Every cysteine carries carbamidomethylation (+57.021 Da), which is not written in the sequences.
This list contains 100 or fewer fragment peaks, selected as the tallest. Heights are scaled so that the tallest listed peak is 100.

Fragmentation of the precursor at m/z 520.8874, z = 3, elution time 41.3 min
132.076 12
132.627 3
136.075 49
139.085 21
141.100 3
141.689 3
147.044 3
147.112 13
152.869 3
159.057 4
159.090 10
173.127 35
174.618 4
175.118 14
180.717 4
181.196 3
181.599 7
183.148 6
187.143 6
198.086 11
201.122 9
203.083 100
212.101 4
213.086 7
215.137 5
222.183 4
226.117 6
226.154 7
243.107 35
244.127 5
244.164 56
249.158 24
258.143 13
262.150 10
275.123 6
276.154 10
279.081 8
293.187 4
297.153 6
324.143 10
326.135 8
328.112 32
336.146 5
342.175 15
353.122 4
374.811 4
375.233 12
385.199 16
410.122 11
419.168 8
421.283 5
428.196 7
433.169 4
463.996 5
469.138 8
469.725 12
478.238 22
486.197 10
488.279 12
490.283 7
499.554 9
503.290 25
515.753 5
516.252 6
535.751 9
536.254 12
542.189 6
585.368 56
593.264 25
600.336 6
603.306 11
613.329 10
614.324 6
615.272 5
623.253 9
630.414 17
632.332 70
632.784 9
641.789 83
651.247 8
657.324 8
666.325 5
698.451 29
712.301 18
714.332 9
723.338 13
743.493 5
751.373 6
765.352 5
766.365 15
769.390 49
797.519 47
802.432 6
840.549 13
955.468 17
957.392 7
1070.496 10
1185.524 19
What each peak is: imm. W (159.09); y(1) (175.12); y(2) (262.15); b(2) (279.08); int PDD (328.11); y(3) (375.23); y(6)^2+ (385.20); y(10)^3+ (428.20); y(7)-17^2+ (469.73); y(7)^2+ (478.24); precursor-64^3+ (499.55); y(4) (503.29); y(8)^2+ (535.75); y(8)^2+ isotope (536.25); b(5)-64 (542.19); y(9)^2+ (593.26); y(5)-18 (614.32); y(5) (632.33); y(10)-18^2+ (632.78); y(10)^2+ (641.79); int PDDWH (651.25); y(6)-18 (751.37); y(6) (769.39); y(7) (955.47); y(8) (1070.50); y(9) (1185.52)
Sequence: M[Oxidation]MPDDWHEQLSR - weak; MM[Oxidation]PDDWHEQLSR - weak
The peaks do not settle the modification site.
Precursor neutral mass: 1559.640 Da

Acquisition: The enzyme used for digestion was trypsin. Instrument: Orbitrap Fusion Lumos; fragmentation: HCD.